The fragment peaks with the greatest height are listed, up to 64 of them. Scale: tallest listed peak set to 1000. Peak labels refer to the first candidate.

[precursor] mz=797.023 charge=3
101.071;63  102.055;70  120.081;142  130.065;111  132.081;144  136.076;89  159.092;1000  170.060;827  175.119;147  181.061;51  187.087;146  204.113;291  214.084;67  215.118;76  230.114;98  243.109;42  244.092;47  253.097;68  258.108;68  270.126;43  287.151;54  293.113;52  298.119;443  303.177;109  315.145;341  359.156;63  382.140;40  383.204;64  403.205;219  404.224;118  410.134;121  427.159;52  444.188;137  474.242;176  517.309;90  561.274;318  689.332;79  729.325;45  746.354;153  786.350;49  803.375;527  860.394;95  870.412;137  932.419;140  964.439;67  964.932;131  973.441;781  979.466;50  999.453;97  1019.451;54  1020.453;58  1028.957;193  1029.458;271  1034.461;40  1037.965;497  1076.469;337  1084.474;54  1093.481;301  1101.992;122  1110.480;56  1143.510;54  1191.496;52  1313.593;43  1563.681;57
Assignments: 175.12 = y1, 403.21 = y4, 474.24 = y5, 561.27 = y6, 689.33 = y7, 746.35 = y8, 803.38 = y9, 932.42 = y10, 1019.45 = y11, 1076.47 = y12, 1191.50 = y13, 1563.68 = y17, 860.39 = y18++, 973.44 = y20++, 1037.97 = y21++, 1101.99 = y22++, 315.15 = b2, 444.19 = b3, 1313.59 = b11, 729.33 = b13++, 786.35 = y9-NH3, 964.44 = y20-H2O++, 964.93 = y20-NH3++, 1028.96 = y21-H2O++, 1029.46 = y21-NH3++, 1093.48 = y22-NH3++, 298.12 = b2-NH3, 427.16 = b3-NH3, 1034.46 = b9-NH3, 287.15 = a2, 230.11 = internal-QE-CO, 243.11 = internal-GGQ, 244.09 = internal-EGG, 258.11 = internal-QE, 383.20 = internal-PER, 101.07 = immonium Q, 102.06 = immonium E, 120.08 = immonium F, 159.09 = immonium W, 1020.45 = y11 iso1
Candidate: WQEPERPAGFDGSEGGQSAGGNR (0.99)
PTMs: none
Elemental formula: C99H145N33O37
Theoretical neutral mass: 2388.0479 Da
Bond coverage: 16 of 22
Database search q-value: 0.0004
Measured neutral mass: 2388.047 Da
Residues the ladder does not order: P4-E5, P7-F10, G20-N22

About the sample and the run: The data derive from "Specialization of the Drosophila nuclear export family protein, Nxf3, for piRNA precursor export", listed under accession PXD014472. Taxonomy: Drosophila melanogaster. Conditions of this sample: strain: w1118; material: ovary; genotype: wild type (control); time: 3-5 days old; treatment: Nxf3 immunoprecipitation; extract: anti-Nxf3 immunoprecipitate, on-bead trypsin digest. Digest: trypsin. Instrument and fragmentation method: Q Exactive HF, HCD.